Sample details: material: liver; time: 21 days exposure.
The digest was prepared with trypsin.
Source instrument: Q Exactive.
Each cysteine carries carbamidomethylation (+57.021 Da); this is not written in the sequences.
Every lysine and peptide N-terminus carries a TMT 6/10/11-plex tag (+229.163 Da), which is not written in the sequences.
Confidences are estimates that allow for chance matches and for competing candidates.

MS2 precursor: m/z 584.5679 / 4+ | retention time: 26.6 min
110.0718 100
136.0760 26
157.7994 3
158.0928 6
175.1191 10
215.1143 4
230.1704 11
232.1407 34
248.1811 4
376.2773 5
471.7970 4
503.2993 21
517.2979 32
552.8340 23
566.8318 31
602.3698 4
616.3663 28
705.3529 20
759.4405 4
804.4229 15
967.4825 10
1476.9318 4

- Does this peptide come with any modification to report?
  No reportable modification.

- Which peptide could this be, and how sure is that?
  KGQTCVVHYVGSLTDGR
Estimated confidence: 0.99

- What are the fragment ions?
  {"175.1191": "y1+", "232.1407": "y2+", "705.3529": "y7+", "804.4229": "y8+", "967.4825": "y9+", "517.2979": "b5++", "566.8318": "b6++", "616.3663": "b7++", "158.0928": "y1-NH3+", "215.1143": "y2-NH3+", "110.0718": "H immonium", "136.0760": "Y immonium", "230.1704": "whole tag"}

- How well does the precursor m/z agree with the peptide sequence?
  The computed m/z is 584.5703; the error is therefore -4.1 ppm.

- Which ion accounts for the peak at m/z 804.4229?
  m/z 804.4229 represents y8+, namely the last 8 residues (VGSLTDGR), charge 1+.

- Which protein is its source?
  peptidylprolyl isomerase (fkbp1aa, Q6PBJ8), residues 19 to 35 (not unique: other genes encoding it, 1).

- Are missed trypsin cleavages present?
  Cleavage was missed after K1, for a total of 1.